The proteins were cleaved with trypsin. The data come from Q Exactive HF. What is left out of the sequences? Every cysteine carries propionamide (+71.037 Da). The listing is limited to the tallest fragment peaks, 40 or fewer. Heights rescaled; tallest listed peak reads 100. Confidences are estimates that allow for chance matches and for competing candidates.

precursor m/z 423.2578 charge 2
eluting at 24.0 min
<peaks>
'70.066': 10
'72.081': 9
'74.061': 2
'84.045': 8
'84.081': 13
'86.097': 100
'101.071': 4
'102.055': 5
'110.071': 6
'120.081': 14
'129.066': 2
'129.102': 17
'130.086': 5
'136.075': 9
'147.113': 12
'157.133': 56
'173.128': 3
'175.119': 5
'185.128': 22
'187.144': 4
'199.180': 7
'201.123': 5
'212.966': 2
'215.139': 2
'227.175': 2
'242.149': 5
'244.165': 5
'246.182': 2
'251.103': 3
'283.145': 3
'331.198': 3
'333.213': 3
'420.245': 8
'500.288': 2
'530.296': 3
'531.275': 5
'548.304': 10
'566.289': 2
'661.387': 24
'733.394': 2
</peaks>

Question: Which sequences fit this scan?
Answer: ALLQSSVK (0.99)

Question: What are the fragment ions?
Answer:
- 72.081: imm(V)
- 84.045: imm(Q-NH3)
- 84.081: imm(K-NH3)
- 86.097: imm(L/I)
- 101.071: imm(Q)
- 129.102: y1-H2O
- 130.086: y1-NH3
- 147.113: y1
- 157.133: a2
- 185.128: b2
- 199.180: LL-CO internal
- 227.175: LL internal
- 242.149: LQ internal
- 246.182: y2
- 331.198: y6^2
- 333.213: y3
- 420.245: y4
- 530.296: y5-H2O
- 531.275: y5-NH3
- 548.304: y5
- 661.387: y6

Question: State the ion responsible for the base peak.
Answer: m/z: 86.097 | Ion: imm(L/I) | Description: the immonium ion of leucine or isoleucine

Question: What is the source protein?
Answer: Coiled-coil domain containing 91 (CCDC91, A0A3Q1LKF0), residues 221 to 228.

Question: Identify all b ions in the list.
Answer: b2.